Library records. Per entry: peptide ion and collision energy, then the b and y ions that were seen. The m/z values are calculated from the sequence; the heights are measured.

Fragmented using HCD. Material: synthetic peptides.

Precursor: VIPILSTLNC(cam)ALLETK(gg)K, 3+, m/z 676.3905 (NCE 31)
MZ:147.113; height:70; id:y1 / MZ:213.160; height:350; id:b2 /
MZ:310.213; height:30; id:b3 / MZ:366.716; height:60; id:y5 2+ /
MZ:389.251; height:90; id:y2 / MZ:423.258; height:50; id:y6 2+ /
MZ:490.298; height:280; id:y3 / MZ:538.792; height:40; id:y8 2+ /
MZ:595.814; height:50; id:y9 2+ / MZ:619.341; height:639; id:y4 /
MZ:652.356; height:50; id:y10 2+ / MZ:702.879; height:50; id:y11 2+ /
MZ:732.425; height:759; id:y5 / MZ:746.395; height:120; id:y12 2+ /
MZ:802.937; height:380; id:y13 2+ / MZ:845.509; height:529; id:y6 /
MZ:859.479; height:70; id:y14 2+ / MZ:908.006; height:999; id:y15 2+ /
MZ:916.546; height:170; id:y7 / MZ:1076.577; height:120; id:y8 /
MZ:1190.620; height:150; id:y9 / MZ:1303.704; height:50; id:y10 /
MZ:1404.752; height:30; id:y11 / MZ:1491.784; height:60; id:y12 /
MZ:1604.868; height:30; id:y13

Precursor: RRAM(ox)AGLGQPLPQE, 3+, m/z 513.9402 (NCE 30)
MZ:148.060; height:120; id:y1 / MZ:276.119; height:60; id:y2 /
MZ:373.172; height:699; id:y3 / MZ:415.227; height:30; id:b8 2+ /
MZ:479.256; height:480; id:b9 2+ / MZ:527.782; height:190; id:b10 2+ /
MZ:583.309; height:20; id:y5 / MZ:584.324; height:999; id:b11 2+ /
MZ:696.880; height:70; id:b13 2+

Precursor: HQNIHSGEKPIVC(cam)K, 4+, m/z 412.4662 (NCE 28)
MZ:147.113; height:200; id:y1 / MZ:266.125; height:150; id:b2 /
MZ:307.143; height:500; id:y2 / MZ:308.678; height:999; id:y5 2+ /
MZ:315.659; height:310; id:b5 2+ / MZ:359.175; height:140; id:b6 2+ /
MZ:376.856; height:180; id:b10 3+ / MZ:380.168; height:240; id:b3 /
MZ:385.538; height:110; id:y10 3+ / MZ:387.686; height:130; id:b7 2+ /
MZ:406.212; height:699; id:y3 / MZ:414.551; height:110; id:b11 3+ /
MZ:447.574; height:50; id:b12 3+ / MZ:452.207; height:480; id:b8 2+ /
MZ:465.758; height:100; id:y8 2+ / MZ:493.252; height:589; id:b4 /
MZ:500.917; height:40; id:b13 3+ / MZ:503.933; height:110; id:y13 3+ /
MZ:509.273; height:639; id:y9 2+ / MZ:516.255; height:470; id:b9 2+ /
MZ:519.296; height:450; id:y4 / MZ:577.803; height:130; id:y10 2+ /
MZ:616.349; height:509; id:y5 / MZ:630.311; height:70; id:b5 /
MZ:670.857; height:70; id:b12 2+ / MZ:903.407; height:150; id:b8 /
MZ:1500.738; height:40; id:b13

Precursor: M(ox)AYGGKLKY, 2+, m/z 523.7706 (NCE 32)
MZ:182.081; height:529; id:y1 / MZ:219.080; height:719; id:b2 /
MZ:310.176; height:410; id:y2 / MZ:382.143; height:509; id:b3 /
MZ:414.734; height:190; id:y7 2+ / MZ:423.260; height:130; id:y3 /
MZ:433.234; height:150; id:b8 2+ / MZ:608.377; height:150; id:y5 /
MZ:624.281; height:80; id:b6 / MZ:665.398; height:999; id:y6 /
MZ:737.365; height:210; id:b7 / MZ:828.461; height:979; id:y7 /
MZ:865.460; height:80; id:b8 / MZ:899.499; height:380; id:y8

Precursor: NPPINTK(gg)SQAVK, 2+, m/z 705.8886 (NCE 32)
MZ:147.113; height:110; id:y1 / MZ:212.103; height:80; id:b2 /
MZ:246.181; height:70; id:y2 / MZ:309.156; height:80; id:b3 /
MZ:317.218; height:40; id:y3 / MZ:422.240; height:50; id:b4 /
MZ:445.277; height:20; id:y4 / MZ:532.309; height:70; id:y5 /
MZ:600.341; height:200; id:y10 2+ / MZ:648.867; height:999; id:y11 2+ /
MZ:774.447; height:50; id:y6 / MZ:875.495; height:80; id:y7 /
MZ:989.537; height:230; id:y8 / MZ:1102.621; height:90; id:y9 /
MZ:1199.674; height:529; id:y10

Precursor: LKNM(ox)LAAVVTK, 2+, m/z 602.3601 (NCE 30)
MZ:147.113; height:340; id:y1 / MZ:242.186; height:430; id:b2 /
MZ:248.160; height:609; id:y2 / MZ:347.229; height:270; id:y3 /
MZ:356.229; height:140; id:b3 / MZ:379.715; height:40; id:b7 2+ /
MZ:429.249; height:20; id:b8 2+ / MZ:446.297; height:110; id:y4 /
MZ:481.771; height:50; id:y9 2+ / MZ:503.265; height:50; id:b4 /
MZ:517.334; height:190; id:y5 / MZ:529.307; height:60; id:b10 2+ /
MZ:545.818; height:709; id:y10 2+ / MZ:588.372; height:340; id:y6 /
MZ:687.386; height:80; id:b6 / MZ:701.456; height:290; id:y7 /
MZ:758.423; height:130; id:b7 / MZ:848.491; height:180; id:y8 /
MZ:857.491; height:290; id:b8 / MZ:956.560; height:170; id:b9 /
MZ:962.534; height:999; id:y9 / MZ:1057.607; height:60; id:b10